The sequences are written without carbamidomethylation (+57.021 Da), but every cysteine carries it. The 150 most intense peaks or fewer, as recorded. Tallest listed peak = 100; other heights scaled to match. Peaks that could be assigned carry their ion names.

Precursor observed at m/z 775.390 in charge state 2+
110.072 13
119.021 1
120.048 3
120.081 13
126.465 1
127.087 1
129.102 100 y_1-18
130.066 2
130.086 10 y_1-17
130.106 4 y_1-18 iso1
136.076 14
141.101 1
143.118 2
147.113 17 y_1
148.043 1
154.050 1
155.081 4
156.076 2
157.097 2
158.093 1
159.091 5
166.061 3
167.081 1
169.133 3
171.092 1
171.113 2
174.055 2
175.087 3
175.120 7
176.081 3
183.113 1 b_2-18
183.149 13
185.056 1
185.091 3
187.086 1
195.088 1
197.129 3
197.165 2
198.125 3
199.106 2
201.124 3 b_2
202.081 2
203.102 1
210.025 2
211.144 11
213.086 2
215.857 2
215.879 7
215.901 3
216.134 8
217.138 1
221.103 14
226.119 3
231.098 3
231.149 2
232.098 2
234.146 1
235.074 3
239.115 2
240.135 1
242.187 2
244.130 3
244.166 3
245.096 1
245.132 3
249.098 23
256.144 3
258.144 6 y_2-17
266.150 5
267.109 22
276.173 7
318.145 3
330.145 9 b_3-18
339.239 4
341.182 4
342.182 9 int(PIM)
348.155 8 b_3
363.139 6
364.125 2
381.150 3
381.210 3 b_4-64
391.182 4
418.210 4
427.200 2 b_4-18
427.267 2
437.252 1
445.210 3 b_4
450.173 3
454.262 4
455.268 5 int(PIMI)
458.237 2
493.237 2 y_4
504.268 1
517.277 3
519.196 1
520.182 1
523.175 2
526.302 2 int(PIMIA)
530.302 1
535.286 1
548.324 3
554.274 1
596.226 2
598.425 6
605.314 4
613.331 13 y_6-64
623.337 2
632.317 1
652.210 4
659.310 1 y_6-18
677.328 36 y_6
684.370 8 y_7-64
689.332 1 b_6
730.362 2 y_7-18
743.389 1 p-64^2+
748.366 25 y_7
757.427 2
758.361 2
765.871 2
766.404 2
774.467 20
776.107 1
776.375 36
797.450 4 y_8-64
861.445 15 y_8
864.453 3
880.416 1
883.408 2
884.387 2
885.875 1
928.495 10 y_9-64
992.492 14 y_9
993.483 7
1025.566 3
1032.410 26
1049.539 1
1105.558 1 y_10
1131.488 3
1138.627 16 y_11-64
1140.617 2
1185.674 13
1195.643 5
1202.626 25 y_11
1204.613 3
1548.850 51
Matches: {"LSM[+15.9949]PIMIAPSAM[+15.9949]QK": "99%"}
Calculated monoisotopic mass: 1548.7714 Da | Explained intensity: 40% | Bonds covered: 9 of 13 | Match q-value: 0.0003 | Measured neutral mass: 1548.765 Da | Stretches of unproven order: L1-S2, P9-S10, A11-Q13

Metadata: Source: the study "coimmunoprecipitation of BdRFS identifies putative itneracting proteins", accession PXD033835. Sample species: Brachypodium distachyon. Sample details: material: leaf; health: healthy; extract: co-immunoprecipitation eluate, in-gel trypsin digest. Digested with trypsin. Instrument: Q Exactive HF. Multiply charged fragments may be listed at their singly charged m/z, since the data were charge-deconvoluted.